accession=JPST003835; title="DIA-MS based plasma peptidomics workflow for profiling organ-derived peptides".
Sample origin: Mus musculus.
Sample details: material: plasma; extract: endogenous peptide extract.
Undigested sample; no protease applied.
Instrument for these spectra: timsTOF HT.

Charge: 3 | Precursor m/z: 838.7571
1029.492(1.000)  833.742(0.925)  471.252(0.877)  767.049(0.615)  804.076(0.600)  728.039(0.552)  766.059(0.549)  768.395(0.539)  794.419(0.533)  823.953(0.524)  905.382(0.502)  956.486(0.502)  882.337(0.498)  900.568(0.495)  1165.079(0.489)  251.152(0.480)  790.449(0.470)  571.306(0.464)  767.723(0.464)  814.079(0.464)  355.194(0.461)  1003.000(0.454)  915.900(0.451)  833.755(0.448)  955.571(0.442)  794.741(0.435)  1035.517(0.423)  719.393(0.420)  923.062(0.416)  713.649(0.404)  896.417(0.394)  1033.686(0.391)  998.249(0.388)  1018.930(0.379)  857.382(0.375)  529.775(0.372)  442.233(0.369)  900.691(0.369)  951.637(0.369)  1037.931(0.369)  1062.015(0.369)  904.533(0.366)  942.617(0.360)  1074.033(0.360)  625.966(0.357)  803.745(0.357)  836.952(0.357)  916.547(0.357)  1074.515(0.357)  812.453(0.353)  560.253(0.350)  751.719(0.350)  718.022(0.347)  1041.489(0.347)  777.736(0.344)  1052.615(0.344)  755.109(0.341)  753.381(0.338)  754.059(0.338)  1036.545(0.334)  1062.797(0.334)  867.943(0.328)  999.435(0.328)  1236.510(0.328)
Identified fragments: 471.252 -> b9 2+; 529.775 -> y9 2+; 571.306 -> b11 2+; 812.453 -> b8; 1029.492 -> y17 2+
Candidate peptides:
* SVAAKNLQEAEEWYKSKFADLS	60%